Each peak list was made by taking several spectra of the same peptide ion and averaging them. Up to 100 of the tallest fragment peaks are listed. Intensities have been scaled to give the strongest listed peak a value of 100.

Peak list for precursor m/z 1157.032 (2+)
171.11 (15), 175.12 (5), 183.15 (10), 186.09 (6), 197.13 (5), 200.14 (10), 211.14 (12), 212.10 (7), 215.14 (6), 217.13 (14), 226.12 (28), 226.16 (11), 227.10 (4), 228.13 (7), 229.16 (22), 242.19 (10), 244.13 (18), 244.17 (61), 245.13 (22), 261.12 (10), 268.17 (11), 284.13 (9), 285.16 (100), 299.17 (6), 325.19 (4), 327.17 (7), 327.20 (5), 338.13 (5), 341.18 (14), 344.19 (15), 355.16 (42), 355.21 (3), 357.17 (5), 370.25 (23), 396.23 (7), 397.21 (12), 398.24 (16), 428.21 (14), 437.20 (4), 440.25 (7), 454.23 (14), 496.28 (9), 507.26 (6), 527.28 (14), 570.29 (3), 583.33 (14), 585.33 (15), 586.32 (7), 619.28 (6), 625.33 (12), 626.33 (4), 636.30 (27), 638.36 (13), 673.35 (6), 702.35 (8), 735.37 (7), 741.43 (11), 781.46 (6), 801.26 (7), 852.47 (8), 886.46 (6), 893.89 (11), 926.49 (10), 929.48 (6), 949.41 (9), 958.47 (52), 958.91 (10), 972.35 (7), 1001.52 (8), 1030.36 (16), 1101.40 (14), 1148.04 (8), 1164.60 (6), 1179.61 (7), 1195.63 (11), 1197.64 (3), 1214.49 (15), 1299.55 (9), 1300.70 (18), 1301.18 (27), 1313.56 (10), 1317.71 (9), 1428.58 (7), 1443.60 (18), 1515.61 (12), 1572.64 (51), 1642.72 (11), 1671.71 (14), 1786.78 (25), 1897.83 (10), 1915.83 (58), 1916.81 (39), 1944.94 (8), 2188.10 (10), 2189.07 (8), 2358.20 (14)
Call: VANLPFVGSDVLASAAC(+305.07)MDK
Match probability: 99%
Modified residues: glutathionylation on C17; Chemical formula: C97H157N25O34S3; Monoisotopic mass: 2312.0487 Da; Share of listed intensity explained: 37%
Fragment matches: 171.11 [b2], 244.13 [y2-H2O], 285.16 [b3], 299.17 [ANL internal], 325.19 [NLP internal], 344.19 [PFV internal], 370.25 [a4], 396.23 [ANLP internal], 398.24 [b4], 625.33 [b6-NH3], 626.33 [b6-NH3 iso1], 741.43 [b7], 801.26 [y4], 949.41 [y16-H2O²⁺], 1030.36 [y7], 1101.40 [y8], 1195.63 [b12-NH3], 1214.49 [y9], 1313.56 [y10], 1428.58 [y11], 1515.61 [y12], 1572.64 [y13], 1671.71 [y14], 1897.83 [y16-H2O], 1915.83 [y16], 1916.81 [y16 iso1]

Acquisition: Source species: Escherichia coli. Fragmentation: HCD.